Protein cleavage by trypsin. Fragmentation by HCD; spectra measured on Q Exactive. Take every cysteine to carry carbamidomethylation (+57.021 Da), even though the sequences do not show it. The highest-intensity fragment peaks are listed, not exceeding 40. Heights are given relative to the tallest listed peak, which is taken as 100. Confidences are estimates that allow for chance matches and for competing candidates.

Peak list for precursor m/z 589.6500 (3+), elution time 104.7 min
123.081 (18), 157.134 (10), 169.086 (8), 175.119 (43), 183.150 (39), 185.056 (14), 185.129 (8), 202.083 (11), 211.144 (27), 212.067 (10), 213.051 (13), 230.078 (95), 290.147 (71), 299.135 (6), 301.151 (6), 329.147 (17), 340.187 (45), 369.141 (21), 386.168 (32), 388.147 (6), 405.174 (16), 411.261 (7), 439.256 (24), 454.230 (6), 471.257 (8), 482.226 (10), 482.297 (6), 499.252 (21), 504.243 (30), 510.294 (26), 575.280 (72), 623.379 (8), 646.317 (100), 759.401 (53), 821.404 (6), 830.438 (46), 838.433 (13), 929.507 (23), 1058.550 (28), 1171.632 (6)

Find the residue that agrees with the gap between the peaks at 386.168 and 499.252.
With a residue mass of 113.084, leucine or isoleucine (L/I) matches the gap of 113.084.

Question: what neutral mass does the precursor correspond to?
1765.928 Da, which is the difference m/z − 1.00728 multiplied by 3.

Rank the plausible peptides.
DNVGIPIEVAIAAVDDR, very high

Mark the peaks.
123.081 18 unassigned
157.134 10 internal-AI-CO
169.086 8 unassigned
175.119 43 y1
183.150 39 internal-IP-CO
185.056 14 unassigned
185.129 8 internal-AI
202.083 11 a2
211.144 27 internal-IP
212.067 10 b2-H2O
213.051 13 b2-NH3
230.078 95 b2
290.147 71 y2
299.135 6 unassigned
301.151 6 a3
329.147 17 b3
340.187 45 internal-PIE
369.141 21 b4-NH3
386.168 32 b4
388.147 6 y3-NH3
405.174 16 y3
411.261 7 unassigned
439.256 24 internal-PIEV
454.230 6 unassigned
471.257 8 a5
482.226 10 b5-NH3
482.297 6 unassigned
499.252 21 b5
504.243 30 y4
510.294 26 internal-PIEVA
575.280 72 y5
623.379 8 internal-PIEVAI
646.317 100 y6
759.401 53 y7
821.404 6 b8-NH3
830.438 46 y8
838.433 13 b8
929.507 23 y9
1058.550 28 y10
1171.632 6 y11

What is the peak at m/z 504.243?
The ion observed at m/z 504.243 is y4. It represents the last 4 residues (VDDR), charge 1+.